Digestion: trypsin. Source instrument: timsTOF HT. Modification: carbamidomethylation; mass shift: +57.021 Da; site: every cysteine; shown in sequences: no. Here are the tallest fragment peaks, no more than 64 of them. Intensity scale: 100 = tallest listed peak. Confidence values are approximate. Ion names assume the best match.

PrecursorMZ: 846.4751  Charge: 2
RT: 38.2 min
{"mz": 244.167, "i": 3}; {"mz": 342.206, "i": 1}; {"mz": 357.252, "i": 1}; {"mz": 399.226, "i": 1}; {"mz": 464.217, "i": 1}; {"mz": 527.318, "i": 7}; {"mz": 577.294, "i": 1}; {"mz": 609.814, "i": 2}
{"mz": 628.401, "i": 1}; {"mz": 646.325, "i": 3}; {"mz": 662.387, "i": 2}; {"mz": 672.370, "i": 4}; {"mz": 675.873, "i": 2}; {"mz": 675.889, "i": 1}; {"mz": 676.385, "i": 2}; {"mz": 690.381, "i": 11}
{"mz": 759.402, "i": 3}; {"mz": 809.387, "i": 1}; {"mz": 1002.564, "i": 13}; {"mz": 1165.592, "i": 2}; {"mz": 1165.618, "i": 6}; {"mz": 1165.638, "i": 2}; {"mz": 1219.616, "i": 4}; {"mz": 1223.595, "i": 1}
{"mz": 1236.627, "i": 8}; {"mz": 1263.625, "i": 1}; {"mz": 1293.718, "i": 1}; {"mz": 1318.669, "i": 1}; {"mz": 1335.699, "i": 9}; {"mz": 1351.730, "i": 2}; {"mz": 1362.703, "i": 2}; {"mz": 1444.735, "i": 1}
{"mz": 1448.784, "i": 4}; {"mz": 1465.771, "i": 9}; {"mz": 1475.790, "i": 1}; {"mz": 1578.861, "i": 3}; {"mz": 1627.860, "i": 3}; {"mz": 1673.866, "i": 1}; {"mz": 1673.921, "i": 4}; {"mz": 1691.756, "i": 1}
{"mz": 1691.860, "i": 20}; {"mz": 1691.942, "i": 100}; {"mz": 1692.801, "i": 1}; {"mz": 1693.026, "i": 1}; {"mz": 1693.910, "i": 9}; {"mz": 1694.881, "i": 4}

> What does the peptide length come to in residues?
15 residues.

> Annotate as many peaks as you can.
244.167: y2 | 357.252: y3 | 628.401: y6 | 1002.564: y9 | 1165.618: y10 | 1293.718: y11 | 675.873: y12^2 | 1465.771: y13 | 1578.861: y14 | 342.206: b3 | 399.226: b4 | 527.318: b5 | 690.381: b6 | 1165.592: b10 | 1236.627: b11 | 1335.699: b12 | 1448.784: b13 | 672.370: b6-18 | 1219.616: b11-17 | 609.814: b11-18^2 | 1318.669: b12-17 | 662.387: a6 | 1691.942: prec | 464.217: DGKY internal | 646.325: PNYTAV internal

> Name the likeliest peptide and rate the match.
{"LIDGKYPNYTAVIPK": "near certain"}

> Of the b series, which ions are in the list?
b3, b4, b5, b6, b10, b11, b12 and b13.

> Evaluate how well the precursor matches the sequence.
m/z (calc) = 846.4720; error = +3.7 ppm.